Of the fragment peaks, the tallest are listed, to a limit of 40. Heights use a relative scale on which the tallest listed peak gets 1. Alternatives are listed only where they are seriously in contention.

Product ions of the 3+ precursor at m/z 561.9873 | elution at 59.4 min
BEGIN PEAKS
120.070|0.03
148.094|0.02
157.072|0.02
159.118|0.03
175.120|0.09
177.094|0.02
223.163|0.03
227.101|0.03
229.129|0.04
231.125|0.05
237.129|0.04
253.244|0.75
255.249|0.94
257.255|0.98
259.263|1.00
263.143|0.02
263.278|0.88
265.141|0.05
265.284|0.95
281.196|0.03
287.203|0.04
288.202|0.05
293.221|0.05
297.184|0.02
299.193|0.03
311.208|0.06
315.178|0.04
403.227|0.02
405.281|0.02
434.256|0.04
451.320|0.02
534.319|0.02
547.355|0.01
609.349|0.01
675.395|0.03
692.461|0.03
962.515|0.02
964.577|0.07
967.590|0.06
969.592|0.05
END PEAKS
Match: [TMTpro]-VDK[TMTpro]SNEDLR (prob. 0.90)
Chemical formula: C59[13C]14H124N16[15N]4O24; Calculated monoisotopic mass: 1682.9448 Da; Mass error: -2.8 ppm; Intensity explained: 2%; Precursor neutral mass: 1682.940 Da; Residues whose order the peaks leave open: V1-E6
Peak labels:
ion	m/z
y1	175.120
y2	288.202
y3	403.227

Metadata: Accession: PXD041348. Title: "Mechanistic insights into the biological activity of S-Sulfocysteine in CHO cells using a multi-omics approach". Sample origin: Cricetulus griseus. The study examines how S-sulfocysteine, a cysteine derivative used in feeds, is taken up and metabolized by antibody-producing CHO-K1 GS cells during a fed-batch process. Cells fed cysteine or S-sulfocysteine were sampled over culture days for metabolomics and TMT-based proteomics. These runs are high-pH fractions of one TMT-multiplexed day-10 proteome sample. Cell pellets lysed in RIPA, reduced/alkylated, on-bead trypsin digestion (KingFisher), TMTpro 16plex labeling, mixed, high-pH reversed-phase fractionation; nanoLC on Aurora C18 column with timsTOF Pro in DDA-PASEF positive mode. The digest was prepared with trypsin. Measured on timsTOF Pro.